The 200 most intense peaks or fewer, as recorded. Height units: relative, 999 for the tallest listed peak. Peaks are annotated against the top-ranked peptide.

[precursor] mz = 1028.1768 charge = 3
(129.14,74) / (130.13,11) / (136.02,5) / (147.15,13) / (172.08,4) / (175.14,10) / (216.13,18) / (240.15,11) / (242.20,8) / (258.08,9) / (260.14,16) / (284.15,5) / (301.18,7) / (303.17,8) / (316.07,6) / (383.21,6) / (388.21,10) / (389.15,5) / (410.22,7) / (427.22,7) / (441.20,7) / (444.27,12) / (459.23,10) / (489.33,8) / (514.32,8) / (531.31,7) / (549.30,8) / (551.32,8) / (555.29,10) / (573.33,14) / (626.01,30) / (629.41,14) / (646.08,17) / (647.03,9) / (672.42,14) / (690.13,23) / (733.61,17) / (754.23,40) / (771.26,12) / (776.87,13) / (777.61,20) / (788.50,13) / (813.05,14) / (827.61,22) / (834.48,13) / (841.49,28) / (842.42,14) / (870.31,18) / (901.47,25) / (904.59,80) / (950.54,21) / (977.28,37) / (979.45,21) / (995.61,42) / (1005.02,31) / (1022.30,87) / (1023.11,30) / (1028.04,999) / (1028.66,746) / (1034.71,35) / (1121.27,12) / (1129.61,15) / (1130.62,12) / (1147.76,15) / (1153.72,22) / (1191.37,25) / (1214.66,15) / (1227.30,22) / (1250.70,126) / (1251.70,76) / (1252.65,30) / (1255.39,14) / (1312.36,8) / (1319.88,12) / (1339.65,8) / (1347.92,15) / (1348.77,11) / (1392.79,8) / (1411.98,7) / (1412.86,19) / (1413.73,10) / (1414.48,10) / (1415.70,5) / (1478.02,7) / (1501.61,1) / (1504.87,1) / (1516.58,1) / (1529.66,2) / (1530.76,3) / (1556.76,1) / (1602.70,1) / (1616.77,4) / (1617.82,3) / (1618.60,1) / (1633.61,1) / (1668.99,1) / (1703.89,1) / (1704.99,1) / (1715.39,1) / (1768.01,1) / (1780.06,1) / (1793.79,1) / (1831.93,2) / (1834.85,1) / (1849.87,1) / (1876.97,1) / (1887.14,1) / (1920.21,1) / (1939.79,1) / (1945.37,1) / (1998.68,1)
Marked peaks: 1250.70 is y13, 1022.30 is parent-H2O^3, 1251.70 is y13+i, 129.14 is y1-H2O, 1034.71 is y21^2, 626.01 is y13^2, 841.49 is y8, 901.47 is b8, 1191.37 is y24^2, 1227.30 is b24^2, 1153.72 is y12, 1412.86 is y28^2, 870.31 is y18^2, 733.61 is y15^2, 260.14 is y2, 1214.66 is b11, 1347.92 is b27^2, 1147.76 is y23^2, 1255.39 is y25^2, 573.33 is b5, 629.41 is y6, 672.42 is b12^2, 842.42 is y8+i, 834.48 is y17^2, 776.87 is y16^2, 147.15 is y1, 788.50 is b7, 444.27 is b4, 771.26 is b7-NH3, 1121.27 is b22^2, 1319.88 is y26^2, 240.15 is b2-H2O, 459.23 is y4, 388.21 is y3, 1414.48 is b13, 555.29 is b5-H2O, 258.08 is b2, 1312.36 is b26^2, 242.20 is y2-H2O, 489.33 is y15^3, 441.20 is y4-H2O, 427.22 is b4-NH3, 1411.98 is b28^2, 1616.77 is b15, 1617.82 is b15+i, 1831.93 is b17, 1703.89 is b16, 1704.99 is b16+i
Match: KEGEEQSLLAEEADSSKPGPSAPDVAAQLK with an M+1 precursor
P(correct): 0.90
Mods: none
Organism: Mus musculus
Precursor neutral mass: 3081.509 Da (M+1 peak)
Order not fixed by the main ion series: K1-E2, G3-E4, A10-E11, G19-A22, P23-D24, V25-A26

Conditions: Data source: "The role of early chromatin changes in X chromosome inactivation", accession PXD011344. Sample from Mus musculus. Sample conditions: strain: TX1072 female embryonic stem cell line or derived clone; material: embryonic stem cell nuclear extract; extract: anti-FLAG immunoprecipitation, on-bead digest. Protein cleavage by trypsin. Tandem mass spectra were obtained on Orbitrap Fusion by means of HCD fragmentation. Fragment tolerance: 0.5 m/z.